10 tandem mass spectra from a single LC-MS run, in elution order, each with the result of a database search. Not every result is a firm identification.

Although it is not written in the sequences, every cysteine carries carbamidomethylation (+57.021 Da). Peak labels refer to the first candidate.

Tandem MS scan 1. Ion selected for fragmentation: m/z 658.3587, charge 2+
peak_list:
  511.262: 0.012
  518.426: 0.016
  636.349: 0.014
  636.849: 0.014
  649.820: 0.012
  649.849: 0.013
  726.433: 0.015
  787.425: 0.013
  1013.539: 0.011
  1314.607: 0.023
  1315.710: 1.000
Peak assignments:
511.262: b5-NH3
649.849: prec-NH3++
726.433: b7
1013.539: b10
1315.710: prec
Leading candidate: TRAQAVVATDGAR [weak]

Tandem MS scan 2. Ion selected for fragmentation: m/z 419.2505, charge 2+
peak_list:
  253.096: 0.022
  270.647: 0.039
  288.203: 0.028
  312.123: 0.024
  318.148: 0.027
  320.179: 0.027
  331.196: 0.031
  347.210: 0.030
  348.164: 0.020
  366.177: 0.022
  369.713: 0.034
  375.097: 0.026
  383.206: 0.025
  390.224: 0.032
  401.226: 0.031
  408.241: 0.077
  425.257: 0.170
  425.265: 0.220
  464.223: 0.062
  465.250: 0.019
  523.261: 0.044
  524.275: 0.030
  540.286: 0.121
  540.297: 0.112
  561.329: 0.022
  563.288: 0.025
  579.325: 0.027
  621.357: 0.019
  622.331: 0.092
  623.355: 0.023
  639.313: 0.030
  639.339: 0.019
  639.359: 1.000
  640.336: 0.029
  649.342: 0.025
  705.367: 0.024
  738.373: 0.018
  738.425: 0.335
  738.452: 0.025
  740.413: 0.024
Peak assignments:
270.647: y4++
288.203: y2
320.179: y5++
366.177: int DHI
369.713: y6++
408.241: y3-NH3
425.265: y3
523.261: y4-NH3
540.286: y4
621.357: y5-H2O
622.331: y5-NH3
639.359: y5
738.425: y6
Leading candidate: VVVDHIR [very strong]

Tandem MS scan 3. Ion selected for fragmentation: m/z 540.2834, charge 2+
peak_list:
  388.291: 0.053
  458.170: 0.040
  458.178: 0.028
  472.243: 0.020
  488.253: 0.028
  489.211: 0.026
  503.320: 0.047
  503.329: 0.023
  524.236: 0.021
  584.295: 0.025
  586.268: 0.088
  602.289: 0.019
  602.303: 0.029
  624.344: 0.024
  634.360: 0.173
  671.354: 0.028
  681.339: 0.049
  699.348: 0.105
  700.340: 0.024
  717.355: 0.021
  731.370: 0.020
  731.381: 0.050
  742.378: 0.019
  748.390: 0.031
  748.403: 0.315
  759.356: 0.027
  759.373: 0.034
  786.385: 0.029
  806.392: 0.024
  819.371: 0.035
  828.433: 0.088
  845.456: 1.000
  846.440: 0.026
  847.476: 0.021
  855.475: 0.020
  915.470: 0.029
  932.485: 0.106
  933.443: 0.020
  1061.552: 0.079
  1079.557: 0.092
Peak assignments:
388.291: y3
458.170: int PNMD
488.253: int MDKL
489.211: int NMDK
503.320: y4
586.268: int PNMDK
634.360: y5
699.348: int PNMDKL
731.370: y6-NH3
748.403: y6
828.433: y7-NH3
845.456: y7
915.470: y8-NH3
932.485: y8
933.443: b8
1079.557: prec
Leading candidate: FSPNMDKLK [very strong]

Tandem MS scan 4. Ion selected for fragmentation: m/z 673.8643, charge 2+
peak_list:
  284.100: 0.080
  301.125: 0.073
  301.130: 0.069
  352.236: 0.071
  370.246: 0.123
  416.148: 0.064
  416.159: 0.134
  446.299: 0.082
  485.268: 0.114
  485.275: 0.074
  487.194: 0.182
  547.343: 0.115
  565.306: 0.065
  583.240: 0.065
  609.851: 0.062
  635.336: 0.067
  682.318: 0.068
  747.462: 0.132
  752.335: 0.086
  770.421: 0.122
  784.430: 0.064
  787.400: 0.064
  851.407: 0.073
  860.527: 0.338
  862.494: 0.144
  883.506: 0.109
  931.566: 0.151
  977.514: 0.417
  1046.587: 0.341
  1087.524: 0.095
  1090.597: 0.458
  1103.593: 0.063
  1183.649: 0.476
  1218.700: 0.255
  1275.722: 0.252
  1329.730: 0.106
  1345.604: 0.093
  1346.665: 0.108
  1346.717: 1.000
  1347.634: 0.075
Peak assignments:
301.130: b2
416.159: b3
487.194: b4
752.335: b7-H2O
851.407: b8-H2O
860.527: y8
931.566: y9
1046.587: y10
1087.524: b10
1183.649: y11
1346.717: prec
Leading candidate: YHDAPVSVAFIK [strong]
Probable second peptide in the scan: AGKIDDSITSVLK, 2+, precursor 673.89. Ions: b4 370.246, y4 446.299, b5 485.275, y5 547.343, y7 747.462, y8 862.494, y9 977.514, y10 1090.597, y11 1218.700, y12 1275.722

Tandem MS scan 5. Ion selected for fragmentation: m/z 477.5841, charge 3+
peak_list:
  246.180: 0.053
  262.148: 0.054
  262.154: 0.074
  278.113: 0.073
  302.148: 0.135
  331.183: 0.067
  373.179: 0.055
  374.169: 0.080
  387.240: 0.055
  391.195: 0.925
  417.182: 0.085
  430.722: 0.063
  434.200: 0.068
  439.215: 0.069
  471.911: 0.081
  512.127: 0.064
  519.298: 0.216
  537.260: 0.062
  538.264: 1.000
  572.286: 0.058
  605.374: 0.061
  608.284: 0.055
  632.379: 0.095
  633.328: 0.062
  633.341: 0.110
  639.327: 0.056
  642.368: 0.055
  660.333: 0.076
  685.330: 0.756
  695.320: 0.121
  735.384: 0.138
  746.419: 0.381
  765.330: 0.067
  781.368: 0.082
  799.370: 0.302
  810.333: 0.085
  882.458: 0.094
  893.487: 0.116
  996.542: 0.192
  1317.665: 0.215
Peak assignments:
262.148: y2
278.113: int YN
373.179: y3-H2O
374.169: y3-NH3
387.240: b3-H2O
391.195: y3
471.911: prec-NH3+++
519.298: b4
538.264: y4
632.379: b5
685.330: y5
746.419: b6
781.368: y6-H2O
799.370: y6
893.487: b7
1317.665: y10
Leading candidate: IKYNINFFESR [very strong]

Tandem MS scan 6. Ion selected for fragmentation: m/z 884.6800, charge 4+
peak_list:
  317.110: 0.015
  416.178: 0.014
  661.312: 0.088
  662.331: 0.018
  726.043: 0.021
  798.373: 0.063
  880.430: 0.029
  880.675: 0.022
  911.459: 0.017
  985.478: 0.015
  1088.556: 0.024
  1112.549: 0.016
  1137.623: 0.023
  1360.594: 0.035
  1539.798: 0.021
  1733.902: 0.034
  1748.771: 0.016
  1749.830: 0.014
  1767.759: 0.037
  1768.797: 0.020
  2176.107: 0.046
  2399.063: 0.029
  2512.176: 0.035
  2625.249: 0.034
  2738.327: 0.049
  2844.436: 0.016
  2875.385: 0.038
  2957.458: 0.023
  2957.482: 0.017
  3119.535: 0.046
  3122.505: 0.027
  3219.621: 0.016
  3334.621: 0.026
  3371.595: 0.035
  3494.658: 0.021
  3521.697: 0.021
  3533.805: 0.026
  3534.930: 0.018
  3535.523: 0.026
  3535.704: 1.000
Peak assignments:
317.110: b3
416.178: b4
661.312: y6
726.043: y20+++
798.373: y7
880.430: prec-NH3++++
880.675: prec-NH3++++ iso1
911.459: y8
1088.556: y20++
1137.623: y10
1360.594: b11
1539.798: y14
1733.902: y16
2176.107: y20
2399.063: b21
2512.176: b22
2625.249: b23
2738.327: b24
2875.385: b25
2957.458: y26
3219.621: y28
3334.621: y29
3371.595: b30-H2O
3535.704: prec
Leading candidate: SNDVYDWHNKTPMTLGHSTVDLIIHPDNTSK [strong]

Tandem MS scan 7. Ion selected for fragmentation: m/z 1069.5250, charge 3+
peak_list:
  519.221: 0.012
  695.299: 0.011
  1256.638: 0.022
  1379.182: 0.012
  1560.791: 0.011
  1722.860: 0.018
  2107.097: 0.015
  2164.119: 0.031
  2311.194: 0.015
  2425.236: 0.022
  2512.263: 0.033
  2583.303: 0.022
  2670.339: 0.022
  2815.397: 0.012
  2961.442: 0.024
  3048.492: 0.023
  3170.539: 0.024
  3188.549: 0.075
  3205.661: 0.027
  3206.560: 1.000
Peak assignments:
519.221: b6-H2O
695.299: b8
1256.638: y24++
1379.182: y27++
1722.860: y16
2107.097: y20
2164.119: y21
2311.194: y22
2425.236: y23
2512.263: y24
2583.303: y25
2670.339: y26
2961.442: y29
3048.492: y30
3206.560: prec
Leading candidate: TGSFGSSASNFGSALIYTCGNNKITLPATGGR [strong]

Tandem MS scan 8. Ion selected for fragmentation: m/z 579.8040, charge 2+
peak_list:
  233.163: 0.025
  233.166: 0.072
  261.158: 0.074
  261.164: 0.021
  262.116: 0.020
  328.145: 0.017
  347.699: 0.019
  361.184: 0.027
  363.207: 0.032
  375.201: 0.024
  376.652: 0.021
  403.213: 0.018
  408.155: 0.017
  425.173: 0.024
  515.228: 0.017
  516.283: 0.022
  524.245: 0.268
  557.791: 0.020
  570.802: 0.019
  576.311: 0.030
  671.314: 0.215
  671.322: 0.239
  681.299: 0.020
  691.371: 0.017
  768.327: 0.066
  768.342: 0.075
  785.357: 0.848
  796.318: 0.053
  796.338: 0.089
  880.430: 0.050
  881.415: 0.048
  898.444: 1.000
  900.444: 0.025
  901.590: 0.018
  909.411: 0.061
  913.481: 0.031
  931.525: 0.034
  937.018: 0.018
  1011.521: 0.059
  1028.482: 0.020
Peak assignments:
233.166: a2
261.158: b2
361.184: y3
375.201: int INF
524.245: y4
570.802: prec-H2O++
671.314: y5
768.327: y6-NH3
785.357: y6
880.430: y7-H2O
881.415: y7-NH3
898.444: y7
1011.521: y8
Leading candidate: FIINFYEGR [very strong]

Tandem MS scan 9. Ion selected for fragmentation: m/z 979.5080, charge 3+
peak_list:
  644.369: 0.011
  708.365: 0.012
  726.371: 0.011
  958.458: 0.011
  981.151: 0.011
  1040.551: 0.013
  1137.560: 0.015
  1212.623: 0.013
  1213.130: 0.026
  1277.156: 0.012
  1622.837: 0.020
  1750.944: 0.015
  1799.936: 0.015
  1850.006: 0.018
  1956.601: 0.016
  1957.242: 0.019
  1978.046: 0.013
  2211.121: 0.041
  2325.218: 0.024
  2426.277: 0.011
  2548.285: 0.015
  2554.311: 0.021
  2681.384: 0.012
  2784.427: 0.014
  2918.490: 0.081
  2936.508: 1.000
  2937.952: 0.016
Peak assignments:
644.369: y7
708.365: b8-H2O
726.371: b8
958.458: b10
1040.551: y20++
1137.560: y12
1213.130: y23++
1277.156: y24++
1622.837: y16
1750.944: y17
1799.936: b17
1850.006: y18
2211.121: y21
2681.384: y26
2936.508: prec
Leading candidate: GPTGAQTLMTEVKPFQLGSMFAQAGAGLK [strong]

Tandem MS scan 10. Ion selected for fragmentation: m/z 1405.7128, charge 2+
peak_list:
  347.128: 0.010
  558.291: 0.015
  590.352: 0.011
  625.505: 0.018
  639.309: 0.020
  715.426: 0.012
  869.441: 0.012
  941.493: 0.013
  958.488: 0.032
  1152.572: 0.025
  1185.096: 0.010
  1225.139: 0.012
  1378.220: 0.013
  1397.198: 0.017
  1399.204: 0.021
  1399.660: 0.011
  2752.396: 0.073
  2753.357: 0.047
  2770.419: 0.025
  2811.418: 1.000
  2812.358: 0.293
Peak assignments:
558.291: b6
639.309: y5
869.441: y15-H2O++
958.488: b10
1152.572: y10
1397.198: prec-NH3++
Leading candidate: GVSSLNALTDPLYVIDGLQTNATEYR [weak]

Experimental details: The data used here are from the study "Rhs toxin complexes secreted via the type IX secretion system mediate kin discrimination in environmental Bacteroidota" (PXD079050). Species of origin: Chryseobacterium nematophagum. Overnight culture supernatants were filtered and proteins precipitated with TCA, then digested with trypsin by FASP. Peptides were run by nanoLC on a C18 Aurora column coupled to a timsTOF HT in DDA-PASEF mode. Sample details: material: culture supernatant (secreted proteins); genotype: wild type; time: overnight culture; extract: TCA precipitation. The protease here was trypsin. Instrument for these spectra: timsTOF HT.